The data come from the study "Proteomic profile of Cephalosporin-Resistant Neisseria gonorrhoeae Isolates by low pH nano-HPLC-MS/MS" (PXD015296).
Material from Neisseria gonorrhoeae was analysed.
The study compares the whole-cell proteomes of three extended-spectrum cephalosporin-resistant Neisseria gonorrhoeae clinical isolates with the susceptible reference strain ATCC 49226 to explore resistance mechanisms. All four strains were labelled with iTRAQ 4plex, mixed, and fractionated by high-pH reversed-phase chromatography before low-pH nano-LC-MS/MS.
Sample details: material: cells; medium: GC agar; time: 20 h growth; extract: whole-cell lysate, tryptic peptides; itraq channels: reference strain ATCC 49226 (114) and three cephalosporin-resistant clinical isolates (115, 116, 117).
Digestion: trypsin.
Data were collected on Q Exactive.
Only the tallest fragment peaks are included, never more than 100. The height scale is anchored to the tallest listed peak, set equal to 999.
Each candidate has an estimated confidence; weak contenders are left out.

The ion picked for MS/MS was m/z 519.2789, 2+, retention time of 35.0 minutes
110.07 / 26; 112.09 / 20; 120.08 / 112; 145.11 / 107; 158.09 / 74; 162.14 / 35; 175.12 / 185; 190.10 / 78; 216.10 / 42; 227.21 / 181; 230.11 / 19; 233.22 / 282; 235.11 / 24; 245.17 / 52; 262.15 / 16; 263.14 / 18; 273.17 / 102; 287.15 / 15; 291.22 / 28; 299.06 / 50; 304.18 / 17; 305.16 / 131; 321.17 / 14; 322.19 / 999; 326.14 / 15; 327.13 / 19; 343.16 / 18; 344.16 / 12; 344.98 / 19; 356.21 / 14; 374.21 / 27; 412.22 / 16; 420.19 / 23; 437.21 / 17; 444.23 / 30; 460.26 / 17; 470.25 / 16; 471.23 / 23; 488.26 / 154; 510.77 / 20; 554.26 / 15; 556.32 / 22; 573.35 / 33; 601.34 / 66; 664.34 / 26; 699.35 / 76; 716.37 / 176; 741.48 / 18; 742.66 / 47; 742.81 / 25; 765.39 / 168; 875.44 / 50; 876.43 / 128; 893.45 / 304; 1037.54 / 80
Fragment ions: 175.12 -> y1 +R; 322.19 -> y2 +F; 437.21 -> y3 +D; 664.34 -> y5 +NI; 765.39 -> y6 +T; 273.17 -> b1 +[iTRAQ4plex]-Q; 374.21 -> b2 +T; 488.26 -> b3 +N; 601.34 -> b4 +I; 716.37 -> b5 +D; 158.09 -> y1-NH3; 304.18 -> y2-H2O; 305.16 -> y2-NH3; 420.19 -> y3-NH3; 356.21 -> b2-H2O; 470.25 -> b3-H2O; 471.23 -> b3-NH3; 699.35 -> b5-NH3; 245.17 -> a1; 460.26 -> a3; 573.35 -> a4; 510.77 -> precursor-NH3^2+; 216.10 -> int(TN); 343.16 -> int(NID); 112.09 -> immonium R-NH3; 120.08 -> immonium F; 145.11 -> intact tag
Putative peptide: [iTRAQ4plex]-QTNIDFR (firm)
PTMs: an iTRAQ 4-plex tag on the N-terminus; Molecular formula: C42[13C]3H72N13[15N]O14; Precursor error: +0.9 ppm; Share of listed intensity explained: 63%; Bonds covered: 6 of 6; Neutral mass: 1036.543 Da; Residues the ladder does not order: none